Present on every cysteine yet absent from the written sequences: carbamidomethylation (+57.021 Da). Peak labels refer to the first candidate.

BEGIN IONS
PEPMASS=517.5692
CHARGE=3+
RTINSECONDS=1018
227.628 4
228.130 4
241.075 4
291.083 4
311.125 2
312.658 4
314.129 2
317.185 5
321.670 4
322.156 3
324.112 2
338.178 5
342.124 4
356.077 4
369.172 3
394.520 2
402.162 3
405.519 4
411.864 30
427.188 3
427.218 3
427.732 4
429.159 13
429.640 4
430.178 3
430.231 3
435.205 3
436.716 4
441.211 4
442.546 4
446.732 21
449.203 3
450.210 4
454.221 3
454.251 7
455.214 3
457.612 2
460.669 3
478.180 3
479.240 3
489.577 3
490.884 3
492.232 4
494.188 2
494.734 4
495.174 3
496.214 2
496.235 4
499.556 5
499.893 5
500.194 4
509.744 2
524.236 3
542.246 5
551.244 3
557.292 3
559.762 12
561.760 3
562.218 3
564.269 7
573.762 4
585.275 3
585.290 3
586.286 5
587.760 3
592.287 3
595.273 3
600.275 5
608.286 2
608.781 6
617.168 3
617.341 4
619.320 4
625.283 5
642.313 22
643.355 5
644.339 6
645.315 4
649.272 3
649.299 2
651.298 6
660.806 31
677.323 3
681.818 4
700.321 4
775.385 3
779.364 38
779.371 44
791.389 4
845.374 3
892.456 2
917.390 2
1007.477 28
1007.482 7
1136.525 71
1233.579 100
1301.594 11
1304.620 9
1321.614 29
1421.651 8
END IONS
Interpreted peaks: y4+ (454.251); y4++ (227.628); y5+ (585.290); y6+ (642.313); y7+ (779.371); y8+ (892.456); y8++ (446.732); y9+ (1007.482); y10+ (1136.525); y11+ (1233.579); y11+++ (411.864); y12++ (660.806); y13+ (1421.651); y6-NH3+ (625.283); y10-H2O++ (559.762); y11-H2O++ (608.286); y11-NH3++ (608.781); internal SPED (429.159); internal PEDI (455.214)
Match: ETSPEDIHGMHAAR
Certainty: confident
Mods: none
Chemical formula: C63H99N21O23S
Monoisotopic mass: 1549.6943 Da
Mass error: -5.5 ppm
Bond coverage: 10 of 13
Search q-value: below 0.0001
From protein: Pyruvate, phosphate dikinase (CCNA_01538, A0A0H3C7L8)
Location: 450-463
Measured neutral mass: 1549.686 Da
Cleavage: one end was not made by the enzyme
Residues whose order the peaks leave open: H11-R14

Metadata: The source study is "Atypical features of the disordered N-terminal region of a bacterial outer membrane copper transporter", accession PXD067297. The biological source of the sample is Caulobacter vibrioides NA1000. Experimental condition: strain: NA1000; medium: PYE. Protease for the digest: trypsin. MS used: timsTOF Pro.